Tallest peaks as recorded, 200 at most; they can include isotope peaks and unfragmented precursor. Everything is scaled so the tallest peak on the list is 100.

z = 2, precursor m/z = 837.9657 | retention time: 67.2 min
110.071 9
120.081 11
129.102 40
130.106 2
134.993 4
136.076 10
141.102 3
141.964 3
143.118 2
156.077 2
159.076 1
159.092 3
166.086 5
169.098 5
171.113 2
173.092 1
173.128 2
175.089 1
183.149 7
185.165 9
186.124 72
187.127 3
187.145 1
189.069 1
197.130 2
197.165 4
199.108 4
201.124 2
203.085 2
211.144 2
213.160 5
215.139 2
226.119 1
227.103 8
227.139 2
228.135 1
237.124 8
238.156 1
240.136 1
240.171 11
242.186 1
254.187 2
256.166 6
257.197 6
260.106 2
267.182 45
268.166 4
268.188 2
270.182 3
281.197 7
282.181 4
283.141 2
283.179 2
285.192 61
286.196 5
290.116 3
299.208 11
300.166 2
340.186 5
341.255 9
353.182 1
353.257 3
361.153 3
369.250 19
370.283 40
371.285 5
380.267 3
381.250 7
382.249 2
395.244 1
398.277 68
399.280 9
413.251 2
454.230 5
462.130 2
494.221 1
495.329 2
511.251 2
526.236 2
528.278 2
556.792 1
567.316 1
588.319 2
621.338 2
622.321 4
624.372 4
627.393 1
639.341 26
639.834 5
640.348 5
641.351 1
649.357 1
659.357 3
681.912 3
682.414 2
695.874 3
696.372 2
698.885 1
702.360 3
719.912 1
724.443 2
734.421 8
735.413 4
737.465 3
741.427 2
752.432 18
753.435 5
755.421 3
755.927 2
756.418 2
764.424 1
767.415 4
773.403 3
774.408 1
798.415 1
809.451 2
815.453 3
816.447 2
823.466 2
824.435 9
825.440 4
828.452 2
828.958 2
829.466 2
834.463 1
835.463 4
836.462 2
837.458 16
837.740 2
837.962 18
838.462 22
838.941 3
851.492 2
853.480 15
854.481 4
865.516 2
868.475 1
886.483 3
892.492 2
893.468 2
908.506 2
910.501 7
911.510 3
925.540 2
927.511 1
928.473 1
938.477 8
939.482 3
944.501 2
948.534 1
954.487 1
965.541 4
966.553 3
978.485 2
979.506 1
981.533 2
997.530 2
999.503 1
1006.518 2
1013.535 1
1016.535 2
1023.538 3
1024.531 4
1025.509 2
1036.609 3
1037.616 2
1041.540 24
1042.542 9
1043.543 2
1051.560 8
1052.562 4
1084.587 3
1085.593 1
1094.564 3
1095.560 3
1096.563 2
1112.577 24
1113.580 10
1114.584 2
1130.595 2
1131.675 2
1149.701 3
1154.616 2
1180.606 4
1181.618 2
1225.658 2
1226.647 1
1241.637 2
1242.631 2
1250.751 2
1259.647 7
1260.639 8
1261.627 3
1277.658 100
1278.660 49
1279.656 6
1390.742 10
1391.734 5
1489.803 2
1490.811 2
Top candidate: GKVIPELNGKLTGMAF [0.50]; else GKVLPELNGKLTGMAF [0.50]
Fragment ions, taking the likeliest candidate: {"120.081": "imm(F)", "159.076": "int(TG)", "166.086": "y1+", "169.098": "b2-NH3+", "175.089": "int(MA-CO)", "183.149": "int(IP-CO)", "185.165": "int(VI-CO)", "186.124": "b2+", "187.127": "b2+ isotope", "187.145": "int(LT-CO)", "189.069": "int(GM)", "197.130": "int(LT-H2O)", "199.108": "int(PE-CO)", "203.085": "int(MA)", "211.144": "int(IP)", "213.160": "int(VI)", "215.139": "int(LT)", "227.103": "int(PE)", "228.135": "int(LN)", "237.124": "y2+", "242.186": "int(KL)", "257.197": "a3+", "260.106": "int(GMA)", "267.182": "b3-H2O+", "268.166": "b3-NH3+", "268.188": "b3-H2O+ isotope", "285.192": "b3+", "286.196": "b3+ isotope", "290.116": "int(TGM)", "299.208": "int(GKL)", "300.166": "int(NGK)", "340.186": "int(IPE)", "341.255": "int(KVI)", "361.153": "int(TGMA)", "370.283": "a4+", "371.285": "a4+ isotope", "380.267": "b4-H2O+", "381.250": "b4-NH3+", "398.277": "b4+", "399.280": "b4+ isotope", "413.251": "int(LNGK)", "454.230": "int(PELN)", "495.329": "b5+", "511.251": "int(PELNG)", "526.236": "y5+", "624.372": "b6+", "695.874": "y13++", "696.372": "y13++ isotope", "719.912": "b14++", "755.421": "b15++", "755.927": "b15++ isotope", "767.415": "y7+", "809.451": "y15++", "824.435": "y8+", "825.440": "y8+ isotope", "837.962": "precursor++", "838.462": "precursor++ isotope", "851.492": "b8+", "938.477": "y9+", "939.482": "y9+ isotope", "1036.609": "b10+", "1037.616": "b10+ isotope", "1051.560": "y10+", "1052.562": "y10+ isotope", "1149.701": "b11+", "1180.606": "y11+", "1181.618": "y11+ isotope", "1250.751": "b12+", "1259.647": "y12-H2O+", "1260.639": "y12-NH3+", "1277.658": "y12+", "1278.660": "y12+ isotope", "1279.656": "y12+ 2nd isotope", "1390.742": "y13+", "1391.734": "y13+ isotope", "1489.803": "y14+", "1490.811": "y14+ isotope"}

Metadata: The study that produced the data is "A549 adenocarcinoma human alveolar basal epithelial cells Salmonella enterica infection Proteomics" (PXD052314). Species listed for the study: Escherichia coli and Homo sapiens. The sample: strain: A549; material: cells. These are peptides measured without any protease digest. These are HCD spectra acquired on Orbitrap Exploris 480.